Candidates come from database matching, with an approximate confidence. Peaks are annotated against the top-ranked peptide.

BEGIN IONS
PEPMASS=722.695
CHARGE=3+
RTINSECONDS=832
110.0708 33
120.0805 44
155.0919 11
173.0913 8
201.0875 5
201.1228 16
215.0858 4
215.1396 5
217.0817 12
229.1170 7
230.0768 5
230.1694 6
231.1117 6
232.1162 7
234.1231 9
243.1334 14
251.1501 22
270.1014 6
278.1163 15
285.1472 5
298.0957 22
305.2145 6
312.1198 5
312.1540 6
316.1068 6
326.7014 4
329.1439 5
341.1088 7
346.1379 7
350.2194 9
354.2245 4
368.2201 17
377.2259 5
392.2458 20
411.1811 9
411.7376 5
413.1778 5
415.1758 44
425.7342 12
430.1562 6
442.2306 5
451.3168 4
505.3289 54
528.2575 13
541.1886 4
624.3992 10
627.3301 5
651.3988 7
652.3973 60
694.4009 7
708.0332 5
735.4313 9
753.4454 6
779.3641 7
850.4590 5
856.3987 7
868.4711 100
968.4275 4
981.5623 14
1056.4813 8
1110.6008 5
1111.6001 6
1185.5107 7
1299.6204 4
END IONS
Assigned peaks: 278.1163 y(2) +C[Carbamidomethyl]V, 415.1758 y(3) +H, 528.2575 y(4) +L, 627.3301 y(5) +V, 856.3987 y(7) +ND, 1056.4813 y(9) +AE, 1185.5107 y(10) +E, 392.2458 b(1) +[TMTpro]-S, 505.3289 b(2) +L, 652.3973 b(3) +F, 753.4454 b(4) +T, 868.4711 b(5) +D, 981.5623 b(6) +L, 1110.6008 b(7) +E, 735.4313 b(4)-18, 850.4590 b(5)-18, 624.3992 a(3), 173.0913 EA-28 internal, 201.0875 EA internal, 201.1228 DL-28 internal, 215.1396 LE-28 internal, 217.0817 TD internal, 229.1170 DL internal, 230.0768 ND internal, 243.1334 LE internal, 251.1501 LH internal, 270.1014 HC[Carbamidomethyl]-28 internal, 298.0957 HC[Carbamidomethyl] internal, 329.1439 NDV internal, 350.2194 VLH internal, 411.1811 LHC[Carbamidomethyl] internal, 430.1562 AEND internal, 442.2306 NDVL internal, 110.0708 H immonium, 120.0805 F immonium, 305.2145 tag ion, 1111.6001 b(7) 13C
Candidates:
1) [TMTpro]-SLFTDLEAENDVLHC[Carbamidomethyl]V [99%]
Explained intensity: 78%
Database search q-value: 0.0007
Protein's organism: Homo sapiens
Neutral mass: 2165.063 Da
Termini: one end was not made by the enzyme

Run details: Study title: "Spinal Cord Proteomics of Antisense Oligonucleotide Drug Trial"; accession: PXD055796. Species of origin: Homo sapiens. Sample conditions: run type: fraction series; material: spinal cord tissue; extract: high-pH reversed-phase peptide fraction; fraction: 60. Protease used: trypsin. Spectra were acquired by HCD fragmentation; the instrument was Orbitrap Astral.